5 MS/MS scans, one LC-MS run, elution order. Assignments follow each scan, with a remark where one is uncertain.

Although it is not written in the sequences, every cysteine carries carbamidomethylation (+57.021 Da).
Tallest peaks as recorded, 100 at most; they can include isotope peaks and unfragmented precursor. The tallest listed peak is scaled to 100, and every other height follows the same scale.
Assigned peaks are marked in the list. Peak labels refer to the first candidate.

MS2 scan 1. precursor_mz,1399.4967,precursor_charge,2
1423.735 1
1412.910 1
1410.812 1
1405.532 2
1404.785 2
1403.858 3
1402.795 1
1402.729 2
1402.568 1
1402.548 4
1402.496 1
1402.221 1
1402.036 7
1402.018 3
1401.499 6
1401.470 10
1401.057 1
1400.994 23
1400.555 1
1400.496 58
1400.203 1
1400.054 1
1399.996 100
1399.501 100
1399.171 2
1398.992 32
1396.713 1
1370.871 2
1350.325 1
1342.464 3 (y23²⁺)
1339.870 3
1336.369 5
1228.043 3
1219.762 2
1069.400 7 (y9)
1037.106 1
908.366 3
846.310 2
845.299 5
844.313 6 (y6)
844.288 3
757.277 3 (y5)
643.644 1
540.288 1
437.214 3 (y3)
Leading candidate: LEGSEMCDCGTEAQCGPASCCDFR via the M+1 peak
Match confidence: 0.60
Next best: something else 0.40

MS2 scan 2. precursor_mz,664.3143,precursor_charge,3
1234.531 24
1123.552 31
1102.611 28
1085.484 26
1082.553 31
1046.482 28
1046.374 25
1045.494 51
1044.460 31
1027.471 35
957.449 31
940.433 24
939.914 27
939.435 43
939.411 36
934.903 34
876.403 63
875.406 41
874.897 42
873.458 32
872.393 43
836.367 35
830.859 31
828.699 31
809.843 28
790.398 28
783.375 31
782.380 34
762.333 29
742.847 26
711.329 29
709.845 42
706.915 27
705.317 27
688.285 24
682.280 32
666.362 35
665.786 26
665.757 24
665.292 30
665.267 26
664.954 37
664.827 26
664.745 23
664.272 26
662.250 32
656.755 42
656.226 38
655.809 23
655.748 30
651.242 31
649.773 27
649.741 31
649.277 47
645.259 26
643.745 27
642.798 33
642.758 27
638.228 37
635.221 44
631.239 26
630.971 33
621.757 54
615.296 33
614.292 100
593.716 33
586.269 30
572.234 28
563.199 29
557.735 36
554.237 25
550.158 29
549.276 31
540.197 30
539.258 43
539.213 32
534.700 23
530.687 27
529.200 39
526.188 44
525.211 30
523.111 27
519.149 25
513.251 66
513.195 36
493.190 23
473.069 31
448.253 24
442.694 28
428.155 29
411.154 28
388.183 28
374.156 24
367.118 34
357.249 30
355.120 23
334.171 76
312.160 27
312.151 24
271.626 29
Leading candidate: not identified

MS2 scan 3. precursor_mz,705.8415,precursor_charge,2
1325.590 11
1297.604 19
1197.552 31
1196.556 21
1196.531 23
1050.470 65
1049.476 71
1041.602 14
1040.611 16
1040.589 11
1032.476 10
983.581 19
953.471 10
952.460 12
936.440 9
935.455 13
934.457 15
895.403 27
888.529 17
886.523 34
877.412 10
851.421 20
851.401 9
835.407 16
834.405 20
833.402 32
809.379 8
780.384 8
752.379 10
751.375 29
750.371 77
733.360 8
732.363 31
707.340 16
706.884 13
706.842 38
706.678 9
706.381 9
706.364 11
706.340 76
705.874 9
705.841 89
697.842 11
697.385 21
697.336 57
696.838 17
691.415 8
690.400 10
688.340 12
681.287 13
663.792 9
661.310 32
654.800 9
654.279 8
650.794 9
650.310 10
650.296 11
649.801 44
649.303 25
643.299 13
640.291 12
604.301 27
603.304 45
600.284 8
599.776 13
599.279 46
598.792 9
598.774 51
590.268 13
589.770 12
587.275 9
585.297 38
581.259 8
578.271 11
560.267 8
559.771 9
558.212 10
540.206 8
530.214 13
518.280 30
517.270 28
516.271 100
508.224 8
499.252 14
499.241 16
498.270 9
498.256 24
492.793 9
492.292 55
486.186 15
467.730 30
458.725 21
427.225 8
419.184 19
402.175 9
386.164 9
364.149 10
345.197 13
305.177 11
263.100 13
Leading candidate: no peptide assigned

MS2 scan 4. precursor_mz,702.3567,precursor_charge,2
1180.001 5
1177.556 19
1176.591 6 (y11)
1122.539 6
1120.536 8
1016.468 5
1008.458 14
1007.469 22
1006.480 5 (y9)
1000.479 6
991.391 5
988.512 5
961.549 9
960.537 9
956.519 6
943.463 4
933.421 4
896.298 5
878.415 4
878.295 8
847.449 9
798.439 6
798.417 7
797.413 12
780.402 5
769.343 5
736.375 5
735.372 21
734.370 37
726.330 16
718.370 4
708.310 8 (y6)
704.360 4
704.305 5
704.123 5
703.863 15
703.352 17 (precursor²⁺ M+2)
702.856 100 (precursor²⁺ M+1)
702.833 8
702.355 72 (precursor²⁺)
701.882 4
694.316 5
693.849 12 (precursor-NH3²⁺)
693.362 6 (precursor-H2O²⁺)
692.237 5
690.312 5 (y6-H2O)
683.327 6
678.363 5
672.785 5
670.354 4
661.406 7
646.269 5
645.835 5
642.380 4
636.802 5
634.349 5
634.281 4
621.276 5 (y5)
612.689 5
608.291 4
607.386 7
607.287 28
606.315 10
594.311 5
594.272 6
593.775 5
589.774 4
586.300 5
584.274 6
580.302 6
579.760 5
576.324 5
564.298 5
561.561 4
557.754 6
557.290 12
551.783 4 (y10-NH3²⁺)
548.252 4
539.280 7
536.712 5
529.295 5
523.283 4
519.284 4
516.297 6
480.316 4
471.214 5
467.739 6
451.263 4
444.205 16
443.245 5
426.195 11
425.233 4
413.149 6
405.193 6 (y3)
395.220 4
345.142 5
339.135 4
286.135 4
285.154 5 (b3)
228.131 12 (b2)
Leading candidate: NLGIGQISS(-18.01)FEEK
Match confidence: 0.30
Next best: something else 0.70

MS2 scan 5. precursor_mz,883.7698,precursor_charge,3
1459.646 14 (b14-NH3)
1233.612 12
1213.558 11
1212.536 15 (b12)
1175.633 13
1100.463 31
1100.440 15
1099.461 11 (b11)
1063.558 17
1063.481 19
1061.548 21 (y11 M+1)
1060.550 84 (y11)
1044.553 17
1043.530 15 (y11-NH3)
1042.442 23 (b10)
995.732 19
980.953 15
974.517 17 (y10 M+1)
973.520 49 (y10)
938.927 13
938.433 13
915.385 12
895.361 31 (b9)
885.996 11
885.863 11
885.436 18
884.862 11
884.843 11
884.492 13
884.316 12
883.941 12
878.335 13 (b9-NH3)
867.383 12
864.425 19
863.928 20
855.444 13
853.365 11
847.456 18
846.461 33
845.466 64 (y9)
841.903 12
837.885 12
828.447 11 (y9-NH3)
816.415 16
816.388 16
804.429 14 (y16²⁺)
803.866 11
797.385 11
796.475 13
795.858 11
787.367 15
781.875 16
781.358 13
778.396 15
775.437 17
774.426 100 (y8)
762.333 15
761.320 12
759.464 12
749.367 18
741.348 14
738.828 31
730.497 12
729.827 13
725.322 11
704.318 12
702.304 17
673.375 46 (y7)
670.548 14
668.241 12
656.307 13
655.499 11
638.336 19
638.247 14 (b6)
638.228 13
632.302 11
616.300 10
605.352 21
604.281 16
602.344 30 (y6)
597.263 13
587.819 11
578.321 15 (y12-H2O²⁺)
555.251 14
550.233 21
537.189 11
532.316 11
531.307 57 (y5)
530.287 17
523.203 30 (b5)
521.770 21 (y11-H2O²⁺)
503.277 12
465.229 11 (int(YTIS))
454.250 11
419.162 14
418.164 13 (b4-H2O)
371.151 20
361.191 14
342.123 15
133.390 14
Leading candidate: NASYSDSGLFGIYTISQATAAGDVIK
Match confidence: 0.90
Bond coverage: 13 of 25

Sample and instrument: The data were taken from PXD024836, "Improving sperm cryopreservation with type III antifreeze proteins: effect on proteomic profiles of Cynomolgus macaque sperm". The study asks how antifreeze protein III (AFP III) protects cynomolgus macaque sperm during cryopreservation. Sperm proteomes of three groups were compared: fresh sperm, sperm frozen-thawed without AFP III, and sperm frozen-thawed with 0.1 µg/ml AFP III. Experimental condition: organism: Macaca fascicularis; material: sperm. Peptides were produced with trypsin as the protease. Which instrument? timsTOF Pro.